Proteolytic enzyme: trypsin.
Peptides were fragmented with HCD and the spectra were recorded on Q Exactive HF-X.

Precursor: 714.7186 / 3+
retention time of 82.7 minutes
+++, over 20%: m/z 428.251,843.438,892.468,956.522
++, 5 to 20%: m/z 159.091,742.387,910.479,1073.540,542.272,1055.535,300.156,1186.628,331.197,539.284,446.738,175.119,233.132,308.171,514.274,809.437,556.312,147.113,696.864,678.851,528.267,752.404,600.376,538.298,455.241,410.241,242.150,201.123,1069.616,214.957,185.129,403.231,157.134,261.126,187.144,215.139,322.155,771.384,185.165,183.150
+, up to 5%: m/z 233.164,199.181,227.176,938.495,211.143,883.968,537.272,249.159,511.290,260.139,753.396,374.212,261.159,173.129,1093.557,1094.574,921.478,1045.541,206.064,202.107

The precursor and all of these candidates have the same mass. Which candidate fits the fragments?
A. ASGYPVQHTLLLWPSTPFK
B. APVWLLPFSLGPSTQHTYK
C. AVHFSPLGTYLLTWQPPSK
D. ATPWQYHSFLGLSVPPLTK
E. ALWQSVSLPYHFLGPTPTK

Answer C: AVHFSPLGTYLLTWQPPSK.

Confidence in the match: 99%
Peak annotations: {"147.113": "y1", "159.091": "immonium W", "183.150": "int PL-CO", "187.144": "int LT-CO", "199.181": "int LL-CO", "211.143": "int PL", "215.139": "int LT", "227.176": "int LL", "308.171": "b3", "331.197": "y3", "410.241": "y4-H2O", "428.251": "y4", "446.738": "b9-H2O++", "455.241": "b4", "514.274": "a5", "528.267": "b10-H2O++", "537.272": "b10++", "538.298": "y5-H2O", "539.284": "y5-NH3", "542.272": "b5", "556.312": "y5", "742.387": "y6", "752.404": "b7", "809.437": "b8", "843.438": "y7", "892.468": "b9-H2O", "910.479": "b9", "956.522": "y8", "1045.541": "a10", "1055.535": "b10-H2O", "1069.616": "y9", "1073.540": "b10", "1186.628": "b11"}